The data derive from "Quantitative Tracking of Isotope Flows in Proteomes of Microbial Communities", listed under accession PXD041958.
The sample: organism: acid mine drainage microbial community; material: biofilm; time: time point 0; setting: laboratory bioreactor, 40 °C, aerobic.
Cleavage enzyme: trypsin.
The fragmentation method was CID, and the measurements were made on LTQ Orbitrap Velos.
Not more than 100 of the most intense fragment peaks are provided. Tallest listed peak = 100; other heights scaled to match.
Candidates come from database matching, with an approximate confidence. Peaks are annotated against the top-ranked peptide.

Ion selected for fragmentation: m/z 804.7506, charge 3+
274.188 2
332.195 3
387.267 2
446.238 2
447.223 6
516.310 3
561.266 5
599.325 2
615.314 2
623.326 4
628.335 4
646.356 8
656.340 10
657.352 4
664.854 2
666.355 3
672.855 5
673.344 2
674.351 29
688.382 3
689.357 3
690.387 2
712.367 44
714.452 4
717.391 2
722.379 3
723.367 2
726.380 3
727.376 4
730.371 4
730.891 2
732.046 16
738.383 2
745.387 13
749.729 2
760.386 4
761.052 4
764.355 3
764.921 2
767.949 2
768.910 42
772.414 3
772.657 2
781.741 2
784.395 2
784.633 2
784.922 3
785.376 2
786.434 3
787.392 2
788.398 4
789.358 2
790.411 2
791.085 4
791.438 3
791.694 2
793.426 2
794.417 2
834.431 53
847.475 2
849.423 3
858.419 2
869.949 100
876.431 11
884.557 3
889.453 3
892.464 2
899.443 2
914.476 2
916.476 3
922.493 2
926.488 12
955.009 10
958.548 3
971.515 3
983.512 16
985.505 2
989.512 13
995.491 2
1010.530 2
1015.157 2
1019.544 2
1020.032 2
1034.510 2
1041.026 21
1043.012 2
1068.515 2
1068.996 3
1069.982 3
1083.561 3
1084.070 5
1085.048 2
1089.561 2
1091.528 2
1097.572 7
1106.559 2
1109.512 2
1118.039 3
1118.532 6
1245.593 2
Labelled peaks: 599.325 [y11(2+)], 712.367 [y13(2+)], 768.910 [y14(2+)], 834.431 [y15(2+)], 869.949 [y16(2+)], 926.488 [y17(2+)], 955.009 [y18(2+)], 983.512 [y19(2+)], 1041.026 [y20(2+)], 1097.572 [y21(2+)], 732.046 [y21(3+)], 332.195 [b3], 447.223 [b4], 561.266 [b6], 674.351 [b7], 745.387 [b8], 876.431 [b9], 989.512 [b10], 656.340 [b7-H2O], 727.376 [b8-H2O], 858.419 [b9-H2O], 646.356 [a7], 717.391 [a8]
Peptide matches:
1. AFLDGGIAMLPENTGLVVTSNHR (good, 90%)
Chemical formula: C105H170N30O33S | Calculated monoisotopic mass: 2411.2267 Da | Mass error: +1.3 ppm | Explained intensity: 68% | Backbone bonds with an ion: 10 of 22 | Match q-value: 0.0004